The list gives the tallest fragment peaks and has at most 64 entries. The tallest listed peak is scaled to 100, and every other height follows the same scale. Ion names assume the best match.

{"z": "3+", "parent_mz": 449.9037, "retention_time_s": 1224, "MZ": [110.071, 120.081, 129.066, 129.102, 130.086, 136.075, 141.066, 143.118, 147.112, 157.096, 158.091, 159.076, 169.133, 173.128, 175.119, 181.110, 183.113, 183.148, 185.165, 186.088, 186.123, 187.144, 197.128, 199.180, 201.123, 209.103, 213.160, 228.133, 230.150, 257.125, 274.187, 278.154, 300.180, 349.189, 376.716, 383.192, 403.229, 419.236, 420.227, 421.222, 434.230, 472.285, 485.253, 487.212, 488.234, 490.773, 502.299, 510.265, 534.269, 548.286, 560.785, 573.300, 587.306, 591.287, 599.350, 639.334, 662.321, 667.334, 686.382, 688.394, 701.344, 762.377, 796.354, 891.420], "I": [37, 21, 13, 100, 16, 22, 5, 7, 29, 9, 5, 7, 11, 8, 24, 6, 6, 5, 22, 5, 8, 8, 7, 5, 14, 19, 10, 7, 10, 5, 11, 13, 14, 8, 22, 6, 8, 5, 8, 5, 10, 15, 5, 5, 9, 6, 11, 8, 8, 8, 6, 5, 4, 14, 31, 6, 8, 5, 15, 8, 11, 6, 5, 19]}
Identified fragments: 129.07 is b2+, 129.10 is y1-H2O+, 130.09 is y1-NH3+, 147.11 is y1+, 228.13 is b3+, 278.15 is y2+, 349.19 is y3+, 420.23 is y4+, 510.27 is y9++, 534.27 is y5+, 560.79 is y10++, 701.34 is b7+, 762.38 is y7+, 891.42 is y8+
Hits:
1) AGVTKEDINAAMK 0.99
Mods: none
Molecular formula: C56H98N16O20S
Precursor error: +2.1 ppm
Bond coverage: 11 of 12
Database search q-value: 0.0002
Neutral mass: 1346.689 Da
Order taken from the database: A1-G2

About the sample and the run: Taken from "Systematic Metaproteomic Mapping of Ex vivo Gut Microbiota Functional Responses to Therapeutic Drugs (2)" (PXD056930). Sample details: organism: human gut metagenome; material: feces (ex vivo cultured gut microbiota). Digestion: trypsin. Peptides were fragmented with HCD and the spectra were recorded on Orbitrap Exploris 480.